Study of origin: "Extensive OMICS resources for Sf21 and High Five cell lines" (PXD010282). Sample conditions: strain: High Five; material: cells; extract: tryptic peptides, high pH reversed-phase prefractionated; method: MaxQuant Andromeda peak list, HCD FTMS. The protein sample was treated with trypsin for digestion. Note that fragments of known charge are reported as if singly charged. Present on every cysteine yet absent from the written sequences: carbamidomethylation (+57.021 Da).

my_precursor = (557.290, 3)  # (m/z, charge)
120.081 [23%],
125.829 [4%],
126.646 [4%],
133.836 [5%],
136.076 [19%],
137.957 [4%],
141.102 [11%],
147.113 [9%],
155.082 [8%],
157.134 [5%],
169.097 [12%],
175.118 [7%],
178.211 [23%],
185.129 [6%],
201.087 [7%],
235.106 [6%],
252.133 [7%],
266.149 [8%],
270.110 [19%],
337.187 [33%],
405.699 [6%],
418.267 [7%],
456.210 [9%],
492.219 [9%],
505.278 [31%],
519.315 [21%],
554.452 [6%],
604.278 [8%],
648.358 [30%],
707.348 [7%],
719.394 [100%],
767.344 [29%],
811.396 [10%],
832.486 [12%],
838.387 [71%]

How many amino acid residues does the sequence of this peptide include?
The peptide has 15 residues.

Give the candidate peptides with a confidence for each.
YGRDFQAIAETLGTK
Certainty: 99%
Could also be: -

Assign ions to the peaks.
y1 at 147.113 | y4 at 418.267 | y5 at 519.315 | y6 at 648.358 | y7 at 719.394 | y8 at 832.486 | b4 at 492.219 | b6 at 767.344 | b7 at 838.387 | int. AI-28 at 157.134 | int. AI at 185.129 | int. AE at 201.087 | imm F at 120.081 | imm Y at 136.076

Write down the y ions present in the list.
y1, y4, y5, y6, y7 and y8.